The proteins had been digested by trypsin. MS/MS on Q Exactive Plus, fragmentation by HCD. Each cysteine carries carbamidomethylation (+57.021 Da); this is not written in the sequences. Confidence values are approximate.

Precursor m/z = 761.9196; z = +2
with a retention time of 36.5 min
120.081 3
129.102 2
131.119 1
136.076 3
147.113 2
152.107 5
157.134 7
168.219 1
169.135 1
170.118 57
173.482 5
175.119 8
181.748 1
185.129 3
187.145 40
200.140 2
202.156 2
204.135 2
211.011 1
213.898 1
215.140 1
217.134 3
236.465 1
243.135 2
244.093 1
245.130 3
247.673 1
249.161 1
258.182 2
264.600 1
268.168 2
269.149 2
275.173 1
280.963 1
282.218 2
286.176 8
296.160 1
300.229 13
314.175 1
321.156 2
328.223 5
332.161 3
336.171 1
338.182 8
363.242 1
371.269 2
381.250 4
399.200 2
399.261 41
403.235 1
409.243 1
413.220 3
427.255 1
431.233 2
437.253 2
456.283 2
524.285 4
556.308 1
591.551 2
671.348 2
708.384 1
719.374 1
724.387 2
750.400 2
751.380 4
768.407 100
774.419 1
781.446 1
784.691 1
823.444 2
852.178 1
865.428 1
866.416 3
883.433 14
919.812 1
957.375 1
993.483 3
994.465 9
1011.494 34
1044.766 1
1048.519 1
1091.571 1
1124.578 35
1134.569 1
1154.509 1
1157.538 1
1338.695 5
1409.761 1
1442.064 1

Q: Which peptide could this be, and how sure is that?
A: LAK(hib)LQDPFSVYR - 90%

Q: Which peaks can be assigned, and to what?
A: 120.081 is F immonium | 136.076 is Y immonium | 157.134 is a2 | 175.119 is y1 | 185.129 is b2 | 217.134 is internal PF-CO | 244.093 is internal QD | 245.130 is internal PF | 258.182 is internal AK(hib)-CO | 286.176 is internal AK(hib) | 300.229 is internal K(hib)L-CO | 321.156 is y2-NH3 | 328.223 is internal K(hib)L | 332.161 is internal PFS | 338.182 is y2 | 371.269 is a3 | 381.250 is b3-H2O | 399.261 is b3 | 431.233 is internal PFSV | 437.253 is y3 | 456.283 is internal K(hib)LQ | 524.285 is y4 | 671.348 is y5 | 750.400 is y6-H2O | 751.380 is y6-NH3 | 768.407 is y6 | 865.428 is y7-H2O | 866.416 is y7-NH3 | 883.433 is y7 | 993.483 is y8-H2O | 994.465 is y8-NH3 | 1011.494 is y8 | 1124.578 is y9 | 1338.695 is y10 | 1409.761 is y11

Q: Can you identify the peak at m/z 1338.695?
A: You are looking at y10 at m/z 1338.695, which corresponds to the last 10 residues (KLQDPFSVYR), charge 1+.

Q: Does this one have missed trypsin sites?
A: Missed sites: 0.